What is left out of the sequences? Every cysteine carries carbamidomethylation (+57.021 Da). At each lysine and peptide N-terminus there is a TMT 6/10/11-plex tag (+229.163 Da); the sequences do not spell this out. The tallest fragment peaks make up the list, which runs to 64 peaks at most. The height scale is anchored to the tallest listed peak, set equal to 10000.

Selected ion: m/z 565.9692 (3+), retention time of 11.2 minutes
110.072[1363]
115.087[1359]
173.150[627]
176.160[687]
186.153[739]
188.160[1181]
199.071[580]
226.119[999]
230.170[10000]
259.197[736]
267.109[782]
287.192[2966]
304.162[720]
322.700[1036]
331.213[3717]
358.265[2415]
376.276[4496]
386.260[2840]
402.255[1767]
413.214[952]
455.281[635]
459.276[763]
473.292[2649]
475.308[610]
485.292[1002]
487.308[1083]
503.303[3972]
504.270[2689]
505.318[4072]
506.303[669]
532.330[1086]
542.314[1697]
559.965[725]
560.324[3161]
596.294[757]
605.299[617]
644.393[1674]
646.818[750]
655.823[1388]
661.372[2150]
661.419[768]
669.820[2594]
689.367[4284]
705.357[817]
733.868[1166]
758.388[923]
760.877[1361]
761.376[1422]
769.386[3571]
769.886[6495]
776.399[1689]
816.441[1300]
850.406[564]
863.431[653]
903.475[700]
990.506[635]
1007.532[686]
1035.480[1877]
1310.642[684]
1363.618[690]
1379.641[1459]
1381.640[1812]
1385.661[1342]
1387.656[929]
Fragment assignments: 376.276 (y1 +K), 505.318 (y2 +E), 661.419 (y3 +R), 331.213 (y3²⁺), 1007.532 (y7), 504.270 (y7²⁺), 1310.642 (y10 +SSE), 655.823 (y10²⁺), 705.357 (y11²⁺ +V), 287.192 (b1 +G), 386.260 (b2 +V), 473.292 (b3 +S), 560.324 (b4 +S), 689.367 (b5 +E), 776.399 (b6 +S), 863.431 (b7 +S), 1035.480 (b9 +GD), 596.294 (b10²⁺ +R), 487.308 (y2-H2O), 644.393 (y3-NH3), 322.700 (y3-NH3²⁺), 816.441 (y5-NH3), 903.475 (y6-NH3), 990.506 (y7-NH3), 646.818 (y10-H2O²⁺), 455.281 (b3-H2O), 542.314 (b4-H2O), 758.388 (b6-H2O), 259.197 (a1), 358.265 (a2), 532.330 (a4), 661.372 (a5), 559.965 (prec-H2O³⁺), 230.170 (tag ion)
Ranked matches: {"GVSSESSGDREK": "99%"}
Precursor mass error: +1.0 ppm
Share of listed intensity explained: 61%
Organism: Homo sapiens
Observed mass: 1694.886 Da

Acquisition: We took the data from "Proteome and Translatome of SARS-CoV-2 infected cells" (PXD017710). organism=Homo sapiens. Recorded for this sample: run type: fraction series; material: cells; fraction: 1. The protease used was trypsin. Mass spectrometer: Q Exactive HF. Fragmentation method: HCD.